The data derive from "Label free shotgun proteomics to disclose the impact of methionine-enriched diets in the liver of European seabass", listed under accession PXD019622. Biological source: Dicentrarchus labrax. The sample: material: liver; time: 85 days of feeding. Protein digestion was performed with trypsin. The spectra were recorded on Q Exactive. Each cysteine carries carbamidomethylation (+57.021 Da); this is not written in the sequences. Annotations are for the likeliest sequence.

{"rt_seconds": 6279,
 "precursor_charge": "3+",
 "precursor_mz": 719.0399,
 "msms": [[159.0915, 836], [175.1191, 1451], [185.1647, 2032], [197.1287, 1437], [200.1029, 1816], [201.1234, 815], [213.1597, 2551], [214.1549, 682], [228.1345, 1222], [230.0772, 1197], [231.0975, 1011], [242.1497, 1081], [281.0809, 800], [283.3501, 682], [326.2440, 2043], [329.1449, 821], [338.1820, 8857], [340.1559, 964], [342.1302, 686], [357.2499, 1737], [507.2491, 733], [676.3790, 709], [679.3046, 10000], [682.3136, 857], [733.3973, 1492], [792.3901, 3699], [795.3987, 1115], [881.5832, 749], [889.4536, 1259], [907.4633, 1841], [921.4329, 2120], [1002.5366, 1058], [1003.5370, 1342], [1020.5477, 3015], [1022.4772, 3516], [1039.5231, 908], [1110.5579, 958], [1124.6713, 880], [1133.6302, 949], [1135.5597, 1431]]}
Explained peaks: 175.12 [y(1)], 338.18 [y(2)], 679.30 [y(5)], 340.16 [y(5)++], 792.39 [y(6)], 921.43 [y(7)], 1022.48 [y(8)], 1135.56 [y(9)], 733.40 [b(7)], 907.46 [b(9)], 1020.55 [b(10)], 1133.63 [b(11)], 889.45 [b(9)-H2O], 1002.54 [b(10)-H2O], 197.13 [internal-PV], 201.12 [internal-IS], 214.15 [internal-QI-CO], 231.10 [internal-TE], 242.15 [internal-QI], 342.13 [internal-PED], 676.38 [internal-PVHTQI]
Matches:
1) GPVHTQISSLITELPEDYR	near certain
Modifications: none; Formula: C95H151N25O32; Theoretical neutral mass: 2154.0957 Da; Precursor mass error: +1.0 ppm; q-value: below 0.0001; Source protein: Protein phosphatase 6, regulatory subunit 2b (ppp6r2b, A0A8C4IJW4); Position in protein: 502-520; Organism: Dicentrarchus labrax; Neutral mass: 2154.098 Da